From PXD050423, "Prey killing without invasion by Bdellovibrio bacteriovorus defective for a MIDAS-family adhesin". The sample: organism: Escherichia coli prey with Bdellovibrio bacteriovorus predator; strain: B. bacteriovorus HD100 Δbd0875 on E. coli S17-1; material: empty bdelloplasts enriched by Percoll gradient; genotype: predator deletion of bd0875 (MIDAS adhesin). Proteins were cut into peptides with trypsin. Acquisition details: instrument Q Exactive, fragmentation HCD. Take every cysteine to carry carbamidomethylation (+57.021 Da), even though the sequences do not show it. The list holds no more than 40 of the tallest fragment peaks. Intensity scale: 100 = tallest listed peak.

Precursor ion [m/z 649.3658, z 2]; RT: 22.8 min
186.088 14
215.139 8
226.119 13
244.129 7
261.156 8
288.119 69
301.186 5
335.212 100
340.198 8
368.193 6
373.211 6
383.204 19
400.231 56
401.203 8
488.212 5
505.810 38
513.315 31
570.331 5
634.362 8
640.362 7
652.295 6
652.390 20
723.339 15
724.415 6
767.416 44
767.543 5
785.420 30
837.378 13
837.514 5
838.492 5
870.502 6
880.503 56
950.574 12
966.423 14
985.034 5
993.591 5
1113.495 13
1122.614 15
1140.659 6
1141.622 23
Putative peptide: SAEILDRIPAGR
Probability: 99%
Calculated monoisotopic mass: 1296.7150 Da
Error: +1.6 ppm
Bond coverage: 6 of 11
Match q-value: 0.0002
Precursor neutral mass: 1296.717 Da
Residues whose order the peaks leave open: S1-A2, L5-D6, P9-R12
Assignments: y6^2 = 335.212, b3 = 288.119, y4 = 400.231, y9^2 = 505.810, y5 = 513.315, b7 = 785.420, y6-17 = 652.390, y4-17 = 383.204, int(PAG) = 226.119, b4 = 401.203, p-18^2 = 640.362, a4 = 373.211, y9-17 = 993.591, y10^2 = 570.331